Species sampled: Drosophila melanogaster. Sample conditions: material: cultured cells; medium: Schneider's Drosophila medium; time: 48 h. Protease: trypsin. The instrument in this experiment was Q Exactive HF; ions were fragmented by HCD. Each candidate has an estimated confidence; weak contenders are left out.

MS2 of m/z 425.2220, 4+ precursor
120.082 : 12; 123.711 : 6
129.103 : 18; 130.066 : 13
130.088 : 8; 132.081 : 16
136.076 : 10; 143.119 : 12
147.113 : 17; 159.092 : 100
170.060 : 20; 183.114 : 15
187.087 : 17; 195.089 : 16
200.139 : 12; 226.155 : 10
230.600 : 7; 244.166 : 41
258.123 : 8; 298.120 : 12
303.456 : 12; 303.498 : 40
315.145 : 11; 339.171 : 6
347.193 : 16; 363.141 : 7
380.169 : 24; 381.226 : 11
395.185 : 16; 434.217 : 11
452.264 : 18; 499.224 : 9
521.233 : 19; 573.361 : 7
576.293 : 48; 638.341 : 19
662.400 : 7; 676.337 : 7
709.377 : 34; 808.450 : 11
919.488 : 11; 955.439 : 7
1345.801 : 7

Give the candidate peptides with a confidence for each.
GHQGPVWQVAWAHPK, 99%

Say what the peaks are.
{"129.103": "y_1-H2O", "130.088": "y_1-NH3", "147.113": "y_1", "159.092": "immonium W", "195.089": "b_2", "226.155": "y_2-H2O", "230.600": "b_5-NH3(2+)", "244.166": "y_2", "258.123": "internal-AW", "315.145": "internal-WQ", "363.141": "b_4-NH3", "380.169": "b_4", "381.226": "y_3", "395.185": "internal-WAH", "452.264": "y_4", "576.293": "b_6", "638.341": "y_5", "709.377": "y_6", "808.450": "y_7", "919.488": "y_8-NH3"}